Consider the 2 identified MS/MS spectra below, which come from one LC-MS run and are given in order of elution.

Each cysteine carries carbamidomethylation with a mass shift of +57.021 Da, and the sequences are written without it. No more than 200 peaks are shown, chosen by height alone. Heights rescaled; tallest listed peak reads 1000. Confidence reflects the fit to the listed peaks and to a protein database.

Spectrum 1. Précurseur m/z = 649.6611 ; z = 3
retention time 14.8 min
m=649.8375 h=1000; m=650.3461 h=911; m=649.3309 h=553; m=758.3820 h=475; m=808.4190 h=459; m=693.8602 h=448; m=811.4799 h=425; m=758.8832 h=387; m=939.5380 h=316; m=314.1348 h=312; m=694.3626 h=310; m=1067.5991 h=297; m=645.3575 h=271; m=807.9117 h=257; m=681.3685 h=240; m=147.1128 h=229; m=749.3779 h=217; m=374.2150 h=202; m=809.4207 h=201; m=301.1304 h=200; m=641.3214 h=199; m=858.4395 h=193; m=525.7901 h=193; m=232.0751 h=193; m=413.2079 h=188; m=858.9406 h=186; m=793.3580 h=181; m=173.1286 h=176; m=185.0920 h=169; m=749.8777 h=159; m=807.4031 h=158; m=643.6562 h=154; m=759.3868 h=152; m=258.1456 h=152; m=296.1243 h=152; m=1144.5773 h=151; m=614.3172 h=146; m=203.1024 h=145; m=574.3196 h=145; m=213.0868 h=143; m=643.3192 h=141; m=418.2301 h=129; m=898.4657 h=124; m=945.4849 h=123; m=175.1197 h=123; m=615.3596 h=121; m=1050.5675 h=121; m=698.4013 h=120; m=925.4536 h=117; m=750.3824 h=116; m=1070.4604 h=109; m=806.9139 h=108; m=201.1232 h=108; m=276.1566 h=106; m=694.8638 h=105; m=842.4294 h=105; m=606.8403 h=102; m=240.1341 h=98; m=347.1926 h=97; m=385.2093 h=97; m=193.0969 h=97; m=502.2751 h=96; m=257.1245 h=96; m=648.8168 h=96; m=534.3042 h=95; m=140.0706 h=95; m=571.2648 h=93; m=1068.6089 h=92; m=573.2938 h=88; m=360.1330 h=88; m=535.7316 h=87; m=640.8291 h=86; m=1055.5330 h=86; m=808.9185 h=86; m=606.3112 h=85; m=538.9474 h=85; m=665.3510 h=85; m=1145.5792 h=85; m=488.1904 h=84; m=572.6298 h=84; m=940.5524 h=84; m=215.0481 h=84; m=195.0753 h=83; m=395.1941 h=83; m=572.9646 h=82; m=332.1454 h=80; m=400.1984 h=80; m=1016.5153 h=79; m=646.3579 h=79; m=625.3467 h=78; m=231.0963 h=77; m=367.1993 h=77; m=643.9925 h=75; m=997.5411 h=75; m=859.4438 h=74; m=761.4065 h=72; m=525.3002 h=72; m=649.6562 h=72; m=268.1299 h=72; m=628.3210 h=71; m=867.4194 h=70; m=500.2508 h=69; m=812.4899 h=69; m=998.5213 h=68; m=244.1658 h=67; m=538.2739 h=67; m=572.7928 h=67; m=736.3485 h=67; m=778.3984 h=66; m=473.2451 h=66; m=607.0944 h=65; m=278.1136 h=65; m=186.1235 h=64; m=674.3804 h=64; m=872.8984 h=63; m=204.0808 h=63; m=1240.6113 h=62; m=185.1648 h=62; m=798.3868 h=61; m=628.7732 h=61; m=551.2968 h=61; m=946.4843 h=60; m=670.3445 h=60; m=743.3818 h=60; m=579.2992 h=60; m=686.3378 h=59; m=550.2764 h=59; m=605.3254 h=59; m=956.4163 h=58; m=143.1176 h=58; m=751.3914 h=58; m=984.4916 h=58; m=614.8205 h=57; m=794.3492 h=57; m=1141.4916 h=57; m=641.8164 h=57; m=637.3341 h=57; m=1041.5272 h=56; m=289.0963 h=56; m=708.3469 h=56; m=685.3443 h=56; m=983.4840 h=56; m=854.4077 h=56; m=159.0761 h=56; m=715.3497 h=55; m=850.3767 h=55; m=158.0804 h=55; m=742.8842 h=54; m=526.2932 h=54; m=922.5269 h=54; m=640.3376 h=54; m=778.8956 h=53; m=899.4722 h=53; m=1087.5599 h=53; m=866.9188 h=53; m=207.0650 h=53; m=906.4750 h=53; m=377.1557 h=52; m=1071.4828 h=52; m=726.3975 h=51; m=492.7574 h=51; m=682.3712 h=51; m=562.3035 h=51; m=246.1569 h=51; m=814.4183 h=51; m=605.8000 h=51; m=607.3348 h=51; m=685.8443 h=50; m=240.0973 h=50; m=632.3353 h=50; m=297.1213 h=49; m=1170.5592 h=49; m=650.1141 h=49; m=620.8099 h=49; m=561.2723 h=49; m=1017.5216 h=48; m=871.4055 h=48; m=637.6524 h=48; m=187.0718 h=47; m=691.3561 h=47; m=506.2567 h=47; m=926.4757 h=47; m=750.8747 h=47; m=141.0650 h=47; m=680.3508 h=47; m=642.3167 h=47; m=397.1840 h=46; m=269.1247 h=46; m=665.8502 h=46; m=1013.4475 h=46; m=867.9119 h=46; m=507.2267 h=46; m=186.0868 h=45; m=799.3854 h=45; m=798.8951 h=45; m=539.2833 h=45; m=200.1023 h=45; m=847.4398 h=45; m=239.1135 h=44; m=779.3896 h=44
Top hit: ETTVEGGKGAAHYAGVAAEK at M+1
Conf.: almost certain
Cleavages seen: 17 of 19
Assignments: 147.1128 [y1 +K] | 276.1566 [y2 +E] | 347.1926 [y3 +A] | 418.2301 [y4 +A] | 574.3196 [y6 +GV] | 645.3575 [y7 +A] | 808.4190 [y8 +Y] | 945.4849 [y9 +H] | 473.2451 [y9^2] | 1016.5153 [y10 +A] | 1087.5599 [y11 +A] | 1144.5773 [y12 +G] | 572.7928 [y12^2] | 665.3510 [y14^2 +GK] | 693.8602 [y15^2 +G] | 758.3820 [y16^2 +E] | 807.9117 [y17^2 +V] | 538.9474 [y17^3] | 858.4395 [y18^2 +T] | 572.6298 [y18^3] | 606.3112 [y19^3 +T] | 231.0963 [b2 +ET] | 332.1454 [b3 +T] | 258.1456 [y2-H2O] | 500.2508 [y10-NH3^2] | 685.3443 [y15-NH3^2] | 749.3779 [y16-H2O^2] | 213.0868 [b2-H2O] | 314.1348 [b3-H2O] | 413.2079 [b4-H2O] | 983.4840 [b11-H2O] | 203.1024 [a2] | 643.3192 [precursor-H2O^3] | 200.1023 [int. GAA] | 539.2833 [y17^3 iso1] | 572.9646 [y18^3 iso1] | 573.2938 [y18^3 iso2] | 643.6562 [precursor-H2O^3 iso1] | 643.9925 [precursor-H2O^3 iso2] | 646.3579 [y7 iso1] | 665.8502 [y14^2 iso1] | 685.8443 [y15-NH3^2 iso1] | 694.3626 [y15^2 iso1] | 694.8638 [y15^2 iso2] | 749.8777 [y16-H2O^2 iso1] | 750.3824 [y16-H2O^2 iso2] | 758.8832 [y16^2 iso1] | 759.3868 [y16^2 iso2] | 809.4207 [y8 iso1] | 858.9406 [y18^2 iso1] | 859.4438 [y18^2 iso2] | 946.4843 [y9 iso1] | 984.4916 [b11-H2O iso1] | 1017.5216 [y10 iso1] | 1145.5792 [y12 iso1]

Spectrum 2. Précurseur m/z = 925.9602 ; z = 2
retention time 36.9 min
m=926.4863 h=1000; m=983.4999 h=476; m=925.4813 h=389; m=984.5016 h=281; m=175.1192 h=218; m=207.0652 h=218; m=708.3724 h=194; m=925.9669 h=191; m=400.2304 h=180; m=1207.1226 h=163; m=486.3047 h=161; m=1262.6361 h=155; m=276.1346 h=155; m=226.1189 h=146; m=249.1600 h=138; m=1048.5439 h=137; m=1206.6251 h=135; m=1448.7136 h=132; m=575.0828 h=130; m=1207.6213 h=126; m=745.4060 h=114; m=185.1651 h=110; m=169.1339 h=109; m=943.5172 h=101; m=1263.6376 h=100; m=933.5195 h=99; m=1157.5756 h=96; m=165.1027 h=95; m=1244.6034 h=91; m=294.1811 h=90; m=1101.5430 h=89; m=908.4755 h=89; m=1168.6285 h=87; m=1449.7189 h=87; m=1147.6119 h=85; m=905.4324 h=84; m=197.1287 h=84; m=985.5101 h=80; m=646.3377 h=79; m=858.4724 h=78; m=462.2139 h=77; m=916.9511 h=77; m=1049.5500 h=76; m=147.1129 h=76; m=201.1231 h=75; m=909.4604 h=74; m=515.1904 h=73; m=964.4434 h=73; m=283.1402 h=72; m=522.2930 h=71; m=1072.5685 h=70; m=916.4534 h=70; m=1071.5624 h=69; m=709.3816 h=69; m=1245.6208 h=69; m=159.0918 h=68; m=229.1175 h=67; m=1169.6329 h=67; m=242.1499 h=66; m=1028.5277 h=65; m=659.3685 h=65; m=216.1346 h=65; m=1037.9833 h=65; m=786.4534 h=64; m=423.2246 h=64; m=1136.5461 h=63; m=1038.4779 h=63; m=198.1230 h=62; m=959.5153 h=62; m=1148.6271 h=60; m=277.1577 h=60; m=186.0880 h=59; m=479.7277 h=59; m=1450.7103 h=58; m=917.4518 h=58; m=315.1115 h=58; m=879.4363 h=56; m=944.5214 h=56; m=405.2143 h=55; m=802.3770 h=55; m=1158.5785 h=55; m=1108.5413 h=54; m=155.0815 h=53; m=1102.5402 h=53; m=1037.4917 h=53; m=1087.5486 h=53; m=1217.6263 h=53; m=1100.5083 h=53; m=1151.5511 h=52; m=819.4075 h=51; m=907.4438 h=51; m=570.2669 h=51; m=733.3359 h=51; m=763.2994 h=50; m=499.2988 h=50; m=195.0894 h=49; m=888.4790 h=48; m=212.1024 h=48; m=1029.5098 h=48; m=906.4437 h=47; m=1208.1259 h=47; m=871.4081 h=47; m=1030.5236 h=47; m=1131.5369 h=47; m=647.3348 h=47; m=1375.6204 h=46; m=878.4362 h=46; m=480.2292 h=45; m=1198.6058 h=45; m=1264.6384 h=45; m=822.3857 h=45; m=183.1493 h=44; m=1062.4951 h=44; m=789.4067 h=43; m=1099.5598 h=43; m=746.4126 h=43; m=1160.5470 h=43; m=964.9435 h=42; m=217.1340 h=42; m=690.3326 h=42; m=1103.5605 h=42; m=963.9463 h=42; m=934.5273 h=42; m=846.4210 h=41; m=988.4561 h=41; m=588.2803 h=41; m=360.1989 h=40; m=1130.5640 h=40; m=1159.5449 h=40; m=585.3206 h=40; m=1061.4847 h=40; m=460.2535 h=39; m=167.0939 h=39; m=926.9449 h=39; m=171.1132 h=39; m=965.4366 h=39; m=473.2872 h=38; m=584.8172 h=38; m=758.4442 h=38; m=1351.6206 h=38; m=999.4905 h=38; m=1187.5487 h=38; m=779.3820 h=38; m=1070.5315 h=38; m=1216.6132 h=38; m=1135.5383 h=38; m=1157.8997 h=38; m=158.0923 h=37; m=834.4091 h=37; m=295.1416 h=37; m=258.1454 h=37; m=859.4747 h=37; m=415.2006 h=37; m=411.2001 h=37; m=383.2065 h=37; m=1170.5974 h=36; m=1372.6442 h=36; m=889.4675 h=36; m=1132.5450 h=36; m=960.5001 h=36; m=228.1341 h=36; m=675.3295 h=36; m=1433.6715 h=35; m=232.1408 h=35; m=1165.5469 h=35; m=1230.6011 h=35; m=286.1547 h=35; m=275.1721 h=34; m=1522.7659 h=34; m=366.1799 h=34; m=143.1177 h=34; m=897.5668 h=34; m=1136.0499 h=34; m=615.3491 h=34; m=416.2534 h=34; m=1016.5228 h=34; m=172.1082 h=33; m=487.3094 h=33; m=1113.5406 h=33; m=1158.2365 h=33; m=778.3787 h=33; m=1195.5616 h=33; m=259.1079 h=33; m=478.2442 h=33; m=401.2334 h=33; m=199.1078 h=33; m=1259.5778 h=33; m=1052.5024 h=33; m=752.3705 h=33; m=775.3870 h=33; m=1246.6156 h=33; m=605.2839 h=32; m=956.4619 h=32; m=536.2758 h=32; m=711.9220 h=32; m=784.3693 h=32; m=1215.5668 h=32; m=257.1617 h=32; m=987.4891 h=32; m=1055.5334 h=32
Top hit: EGSKWDVDFSTVVPQR at M+1
Conf.: almost certain
Cleavages seen: 9 of 15
Assignments: 175.1192 [y1 +R] | 400.2304 [y3 +PQ] | 499.2988 [y4 +V] | 786.4534 [y7 +STV] | 933.5195 [y8 +F] | 1048.5439 [y9 +D] | 1147.6119 [y10 +V] | 1262.6361 [y11 +D] | 1448.7136 [y12 +W] | 588.2803 [b5] | 802.3770 [b7 +DV] | 1351.6206 [b12] | 158.0923 [y1-NH3] | 286.1547 [y2-NH3] | 383.2065 [y3-NH3] | 570.2669 [b5-H2O] | 784.3693 [b7-H2O] | 1433.6715 [b13-NH3] | 916.4534 [precursor-H2O^2] | 159.0918 [imm W] | 401.2334 [y3 iso1] | 916.9511 [precursor-H2O^2 iso1] | 917.4518 [precursor-H2O^2 iso2] | 934.5273 [y8 iso1] | 1049.5500 [y9 iso1] | 1263.6376 [y11 iso1] | 1264.6384 [y11 iso2] | 1449.7189 [y12 iso1] | 1450.7103 [y12 iso2]

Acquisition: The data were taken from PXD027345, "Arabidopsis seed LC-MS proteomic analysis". Taxonomy: Arabidopsis thaliana. Conditions of this sample: strain: Columbia-0; material: germinating seeds; genotype: wild type; extract: total protein, chloroform/methanol precipitation, tryptic digest. The proteins underwent trypsin digestion. Peptides were fragmented with HCD and the spectra were recorded on Q Exactive HF.